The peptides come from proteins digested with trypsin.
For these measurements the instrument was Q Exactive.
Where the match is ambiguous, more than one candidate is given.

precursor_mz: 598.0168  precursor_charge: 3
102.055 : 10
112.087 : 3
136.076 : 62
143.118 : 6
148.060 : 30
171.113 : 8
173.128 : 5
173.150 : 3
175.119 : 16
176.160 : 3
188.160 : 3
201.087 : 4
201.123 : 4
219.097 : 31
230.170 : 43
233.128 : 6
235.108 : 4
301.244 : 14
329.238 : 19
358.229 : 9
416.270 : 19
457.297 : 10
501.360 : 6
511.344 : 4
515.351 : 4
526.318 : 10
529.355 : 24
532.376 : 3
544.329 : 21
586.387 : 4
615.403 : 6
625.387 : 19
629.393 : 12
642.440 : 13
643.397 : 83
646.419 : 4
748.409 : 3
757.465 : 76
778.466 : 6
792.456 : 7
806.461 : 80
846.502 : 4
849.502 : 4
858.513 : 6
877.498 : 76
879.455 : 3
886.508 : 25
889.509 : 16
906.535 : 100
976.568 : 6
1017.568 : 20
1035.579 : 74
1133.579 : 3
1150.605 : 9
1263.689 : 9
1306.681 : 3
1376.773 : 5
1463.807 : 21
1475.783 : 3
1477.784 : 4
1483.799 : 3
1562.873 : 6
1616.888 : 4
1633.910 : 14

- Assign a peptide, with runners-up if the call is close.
  1) (tmt)-VSILDEPYNK(tmt)R: high

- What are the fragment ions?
  y1+ at 175.12, y2+ at 532.38, y3+ at 646.42, y5+ at 906.54, y6+ at 1035.58, y7+ at 1150.61, y8+ at 1263.69, y9+ at 1376.77, y10+ at 1463.81, b1+ at 329.24, b2+ at 416.27, b3+ at 529.36, b4+ at 642.44, b5+ at 757.47, b6+ at 886.51, y2-NH3+ at 515.35, y3-NH3+ at 629.39, y4-NH3+ at 792.46, y5-NH3+ at 889.51, y6-H2O+ at 1017.57, y7-NH3+ at 1133.58, b3-H2O+ at 511.34, a1+ at 301.24, a3+ at 501.36, a6+ at 858.51, int. SI-CO at 173.13, int. SI at 201.12, imm. E at 102.06, imm. R-NH3 at 112.09, imm. Y at 136.08, intact tag at 230.17

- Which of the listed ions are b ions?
  b1, b2, b3, b4, b5 and b6.

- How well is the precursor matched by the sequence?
  A theoretical m/z of 598.0172 puts the error at -0.6 ppm.